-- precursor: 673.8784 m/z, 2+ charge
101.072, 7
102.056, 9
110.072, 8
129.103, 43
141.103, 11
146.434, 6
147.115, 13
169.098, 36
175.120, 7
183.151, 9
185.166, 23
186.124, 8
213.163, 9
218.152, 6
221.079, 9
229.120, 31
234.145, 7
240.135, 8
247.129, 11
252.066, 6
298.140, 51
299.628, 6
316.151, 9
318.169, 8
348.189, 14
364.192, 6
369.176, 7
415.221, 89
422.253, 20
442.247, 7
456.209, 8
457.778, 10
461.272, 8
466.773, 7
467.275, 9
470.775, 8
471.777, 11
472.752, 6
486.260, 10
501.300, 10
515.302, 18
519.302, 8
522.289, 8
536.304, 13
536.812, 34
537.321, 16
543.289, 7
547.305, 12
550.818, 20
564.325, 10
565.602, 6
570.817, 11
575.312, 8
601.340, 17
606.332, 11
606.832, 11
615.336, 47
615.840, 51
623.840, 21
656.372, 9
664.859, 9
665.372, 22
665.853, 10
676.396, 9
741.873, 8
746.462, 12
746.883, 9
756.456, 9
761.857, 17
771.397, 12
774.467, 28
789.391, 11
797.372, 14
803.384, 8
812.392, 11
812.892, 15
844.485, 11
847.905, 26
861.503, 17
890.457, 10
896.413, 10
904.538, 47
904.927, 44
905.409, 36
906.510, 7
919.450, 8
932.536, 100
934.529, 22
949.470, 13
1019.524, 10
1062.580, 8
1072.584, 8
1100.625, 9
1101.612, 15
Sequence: YRNLKVSAPAEV
Probability correct: 99%
PTMs: none | Precursor mass error: +5.1 ppm | Bond coverage: 7 of 11 | Protein: DNA-directed RNA polymerase subunit beta' (rpoC, A0A8S0WLQ8) | Position in protein: 1145-1156 | Measured neutral mass: 1345.742 Da | Order not shown by the fragments: Y1-L4, K5-V6
Peak assignments: y2 +EV at 247.129 | y3 +A at 318.169 | y4 +P at 415.221 | y5 +A at 486.260 | b4 at 547.305 | b6 +KV at 774.467 | b7 +S at 861.503 | b8 +A at 932.536 | b8++ at 466.773 | b9++ +P at 515.302 | b10 +A at 1100.625 | b10++ at 550.818 | b11++ +E at 615.336 | y2-H2O at 229.120 | b6-H2O at 756.456 | b7-NH3 at 844.485 | b7-H2O++ at 422.253 | b11-H2O++ at 606.332 | b11-NH3++ at 606.832 | a8 at 904.538 | parent-NH3++ at 665.372 | int APA at 240.135 | int PAE at 298.140 | imm E at 102.056 | b11++ M+1 at 615.840

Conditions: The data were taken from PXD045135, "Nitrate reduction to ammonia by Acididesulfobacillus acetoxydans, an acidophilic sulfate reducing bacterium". Sample source (organism): Acididesulfobacillus acetoxydans. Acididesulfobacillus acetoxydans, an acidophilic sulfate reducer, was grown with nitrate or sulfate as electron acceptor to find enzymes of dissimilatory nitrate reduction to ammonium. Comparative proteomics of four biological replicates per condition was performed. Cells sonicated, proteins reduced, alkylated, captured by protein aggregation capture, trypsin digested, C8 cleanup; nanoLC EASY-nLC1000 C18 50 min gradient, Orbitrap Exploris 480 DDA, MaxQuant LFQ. Sample details: strain: DSM 29876; material: cells; medium: anoxic basal medium with glycerol and yeast extract; time: mid-exponential phase; treatment: sulfate as electron acceptor (20 mM sulfate). Proteins were proteolysed with trypsin. Instrument: Orbitrap Exploris 480, HCD.